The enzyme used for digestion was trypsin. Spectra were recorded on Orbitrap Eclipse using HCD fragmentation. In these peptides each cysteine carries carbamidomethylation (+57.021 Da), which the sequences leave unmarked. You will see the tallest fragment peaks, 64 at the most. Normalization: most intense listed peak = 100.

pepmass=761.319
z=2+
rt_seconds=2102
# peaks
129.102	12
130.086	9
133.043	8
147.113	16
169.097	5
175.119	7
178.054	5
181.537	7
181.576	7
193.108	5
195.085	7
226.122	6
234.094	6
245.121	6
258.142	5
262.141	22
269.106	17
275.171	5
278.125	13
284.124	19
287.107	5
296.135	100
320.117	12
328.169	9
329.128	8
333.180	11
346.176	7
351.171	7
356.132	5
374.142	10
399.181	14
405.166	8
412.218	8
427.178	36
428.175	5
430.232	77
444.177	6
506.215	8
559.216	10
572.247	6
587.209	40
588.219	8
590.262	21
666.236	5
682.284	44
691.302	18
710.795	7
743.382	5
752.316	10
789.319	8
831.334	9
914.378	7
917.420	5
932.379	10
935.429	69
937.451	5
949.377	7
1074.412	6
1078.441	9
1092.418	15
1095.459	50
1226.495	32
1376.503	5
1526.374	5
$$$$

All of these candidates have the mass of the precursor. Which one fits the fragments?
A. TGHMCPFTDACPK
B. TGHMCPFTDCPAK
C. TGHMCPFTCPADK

C
A count of matched b and y ions gives 13 for A, 13 for B and 17 for C.

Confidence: 0.99
Ions assigned:
129.102 y1-H2O
130.086 y1-NH3
133.043 imm. C(cam)
147.113 y1
169.097 int PA
262.141 y2
269.106 int HM
278.125 b3-H2O
284.124 int PAD
296.135 b3
328.169 int PFT-H2O
329.128 int CPA
333.180 y3
346.176 int PFT
399.181 a4
412.218 y4-H2O
427.178 b4
430.232 y4
559.216 a5
572.247 y5-H2O
587.209 b5
590.262 y5
682.284 y11²⁺
691.302 y6
710.795 y12²⁺
752.316 prec-H2O²⁺
831.334 b7
914.378 b8-H2O
917.420 y8-H2O
932.379 b8
935.429 y8
1074.412 b9-H2O
1078.441 y9-NH3
1092.418 b9
1095.459 y9
1226.495 y10